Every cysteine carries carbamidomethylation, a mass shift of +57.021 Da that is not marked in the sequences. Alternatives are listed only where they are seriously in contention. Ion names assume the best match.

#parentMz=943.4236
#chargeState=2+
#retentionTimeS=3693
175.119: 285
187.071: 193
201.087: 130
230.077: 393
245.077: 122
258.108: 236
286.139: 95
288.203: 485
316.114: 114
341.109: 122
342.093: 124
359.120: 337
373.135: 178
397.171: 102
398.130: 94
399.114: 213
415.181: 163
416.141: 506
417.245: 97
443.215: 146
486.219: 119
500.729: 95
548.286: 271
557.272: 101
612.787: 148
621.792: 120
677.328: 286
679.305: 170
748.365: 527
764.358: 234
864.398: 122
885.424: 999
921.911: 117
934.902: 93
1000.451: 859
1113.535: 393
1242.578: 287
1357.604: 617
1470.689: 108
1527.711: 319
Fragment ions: 175.119 y1, 288.203 y2, 417.245 y3, 548.286 y4, 677.328 y5, 748.365 y6, 885.424 y7, 1000.451 y8, 500.729 y8²⁺, 1113.535 y9, 557.272 y9²⁺, 1242.578 y10, 621.792 y10²⁺, 1357.604 y11, 679.305 y11²⁺, 1470.689 y12, 1527.711 y13, 764.358 y13²⁺, 864.398 y15²⁺, 230.077 b2, 359.120 b3, 416.141 b4, 612.787 y10-H2O²⁺, 341.109 b3-H2O, 398.130 b4-H2O, 934.902 p-NH3²⁺, 187.071 int EG, 201.087 int AE, 245.077 int DE, 258.108 int AEG, 286.139 int GLD, 415.181 int EGLD
Peptide matches: {"[+43.0058]-DAEGLDEIDHAEMELR": "probable"}
Precursor mass error: +8.8 ppm
Share of listed intensity explained: 89%
Protein: Plasma membrane calcium-transporting ATPase 4 (ATP2B4, P23634)
Residues the ladder does not order: none

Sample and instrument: Taxon: Homo sapiens. Proteins were cut into peptides with trypsin. Fragmented by HCD.